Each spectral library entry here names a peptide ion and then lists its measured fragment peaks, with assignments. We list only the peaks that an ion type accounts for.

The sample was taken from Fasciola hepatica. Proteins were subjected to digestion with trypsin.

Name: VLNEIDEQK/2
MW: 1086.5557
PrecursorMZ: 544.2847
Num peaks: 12
185.164 57 a2
213.156 26 b2
327.203 21 b3
439.222 8 b4-NH3
456.243 28 b4
632.315 40 y5
684.365 12 b6
761.367 29 y6
857.409 8 y7-H2O
875.417 10 y7
988.496 55 y8
1087.556 100 precursor
Confidence in the match: 0.99

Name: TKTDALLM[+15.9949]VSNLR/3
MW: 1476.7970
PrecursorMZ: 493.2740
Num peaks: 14
288.201 9 y2
401.203 13 internal-TDAL
402.248 14 y3
424.737 22 y7++
489.279 92 y4
495.261 10 b9++
517.253 15 b5
588.351 100 y5
630.353 68 b6
671.381 37 y6-CH4SO
735.392 63 y6
743.418 28 b7
784.466 9 y7-CH4SO
890.462 25 b8
Confidence in the match: 0.99

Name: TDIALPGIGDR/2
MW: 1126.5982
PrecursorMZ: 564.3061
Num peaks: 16
175.118 2 y1
217.084 5 b2
298.216 2 internal-IAL
302.170 2 a3
330.168 11 b3
373.210 2 a4
383.191 5 b4-H2O
401.203 20 b4
496.280 5 b5-H2O
514.287 18 b5
517.282 3 y5
597.311 3 y6-NH3
614.330 100 y6
727.417 2 y7
798.453 31 y8
911.527 6 y9
Confidence in the match: 0.99

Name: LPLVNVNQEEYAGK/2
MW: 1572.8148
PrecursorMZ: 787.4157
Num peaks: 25
183.151 2 a2
204.135 2 y2
211.145 5 b2
275.174 2 y3
324.228 5 b3
395.304 2 a4
423.297 5 b4
424.258 2 internal-PLVN
438.231 3 y4
520.317 1 b5-NH3
537.340 2 b5
567.267 2 y10-H2O++
567.285 1 y5
636.399 2 b6
696.323 2 y6
730.886 5 y13++
824.371 2 y7
938.423 11 y8
1037.479 3 y9
1136.587 2 b10
1151.511 9 y10
1250.594 9 y11
1363.679 6 y12
1460.713 8 y13
1573.821 100 precursor
Confidence in the match: 0.99

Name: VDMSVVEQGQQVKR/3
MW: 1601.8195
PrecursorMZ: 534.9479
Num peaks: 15
187.109 44 a2
215.103 69 b2
357.176 38 internal-VEQ
415.167 31 b4-H2O
478.248 19 y8-NH3++
486.774 19 y8++
530.349 25 y4
715.421 58 y6
752.372 37 y13++
826.455 14 y7-NH3
843.477 100 y7
955.492 19 y8-NH3
972.509 95 y8
1071.595 58 y9
1257.702 50 y11
Confidence in the match: 0.99